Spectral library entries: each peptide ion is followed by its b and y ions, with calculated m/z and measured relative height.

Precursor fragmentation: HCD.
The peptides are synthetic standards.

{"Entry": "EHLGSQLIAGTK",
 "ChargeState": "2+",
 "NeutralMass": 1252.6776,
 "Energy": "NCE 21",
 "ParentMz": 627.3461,
 "msms": [[267.109,100,"b2"],[380.193,67,"b3"],[562.825,33,"y11^2"],[874.499,100,"y9"],[987.583,100,"y10"]]}

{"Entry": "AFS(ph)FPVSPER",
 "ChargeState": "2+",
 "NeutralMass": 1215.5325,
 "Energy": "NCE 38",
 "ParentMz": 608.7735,
 "msms": [[175.119,27,"y1"],[219.113,10,"b2"],[342.687,15,"y6^2"],[386.111,4,"b3"],[401.214,11,"y3"],[488.246,21,"y4"],[587.315,16,"y5"],[684.367,100,"y6"],[831.436,10,"y7"]]}

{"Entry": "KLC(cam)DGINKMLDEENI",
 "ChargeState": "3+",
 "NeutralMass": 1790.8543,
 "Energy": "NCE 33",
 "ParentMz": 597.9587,
 "msms": [[132.102,100,"y1"],[242.186,18,"b2"],[246.145,45,"y2"],[402.217,22,"b3"],[465.247,9,"b8^2"],[517.244,47,"b4"],[530.768,39,"b9^2"],[574.265,54,"b5"],[587.310,61,"b10^2"],[644.823,81,"b11^2"],[687.349,70,"b6"],[709.344,31,"b12^2"],[773.866,22,"b13^2"],[801.392,45,"b7"],[830.887,24,"b14^2"],[929.487,23,"b8"],[1060.528,11,"b9"],[1173.612,11,"b10"],[1288.639,4,"b11"]]}